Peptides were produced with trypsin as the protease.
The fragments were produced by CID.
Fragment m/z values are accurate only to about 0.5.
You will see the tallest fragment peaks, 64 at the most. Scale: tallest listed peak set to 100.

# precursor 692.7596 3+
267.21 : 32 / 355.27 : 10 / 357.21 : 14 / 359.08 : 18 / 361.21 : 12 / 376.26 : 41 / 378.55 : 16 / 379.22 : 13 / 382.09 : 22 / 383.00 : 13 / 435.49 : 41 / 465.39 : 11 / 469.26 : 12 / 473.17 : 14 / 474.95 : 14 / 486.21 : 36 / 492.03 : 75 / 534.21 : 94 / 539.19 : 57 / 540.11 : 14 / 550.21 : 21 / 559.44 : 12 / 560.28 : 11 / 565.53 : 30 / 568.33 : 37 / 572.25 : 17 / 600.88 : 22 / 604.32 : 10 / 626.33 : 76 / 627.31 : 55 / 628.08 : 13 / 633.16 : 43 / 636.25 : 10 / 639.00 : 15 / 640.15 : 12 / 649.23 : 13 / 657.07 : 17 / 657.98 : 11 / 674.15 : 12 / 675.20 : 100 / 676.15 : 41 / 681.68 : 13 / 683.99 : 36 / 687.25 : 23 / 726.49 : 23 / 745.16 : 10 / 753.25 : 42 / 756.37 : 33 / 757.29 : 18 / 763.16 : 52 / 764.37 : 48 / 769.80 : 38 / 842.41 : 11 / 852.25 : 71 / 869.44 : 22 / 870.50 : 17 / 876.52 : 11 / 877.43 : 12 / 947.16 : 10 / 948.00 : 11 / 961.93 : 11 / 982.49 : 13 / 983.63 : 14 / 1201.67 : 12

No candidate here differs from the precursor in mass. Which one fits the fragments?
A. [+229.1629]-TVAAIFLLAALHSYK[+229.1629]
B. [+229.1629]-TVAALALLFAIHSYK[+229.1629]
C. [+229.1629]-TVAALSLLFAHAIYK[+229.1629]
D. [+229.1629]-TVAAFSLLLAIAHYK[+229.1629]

B: [+229.1629]-TVAALALLFAIHSYK[+229.1629]. Matched b and y fragment ions: 10 for A, 14 for B, 6 for C and 7 for D.

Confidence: near certain, 99%
Peak assignments: 376.26: y1; 539.19: y2; 626.33: y3; 763.16: y4; 382.09: y4²⁺; 876.52: y5; 604.32: y8²⁺; 753.25: y11²⁺; 572.25: b4; 756.37: b6; 869.44: b7; 435.49: b7²⁺; 982.49: b8; 492.03: b8²⁺; 565.53: b9²⁺; 600.88: b10²⁺; 769.80: b13²⁺; 359.08: y1-NH3; 473.17: a3; 540.11: y2 13C; 757.29: b6 13C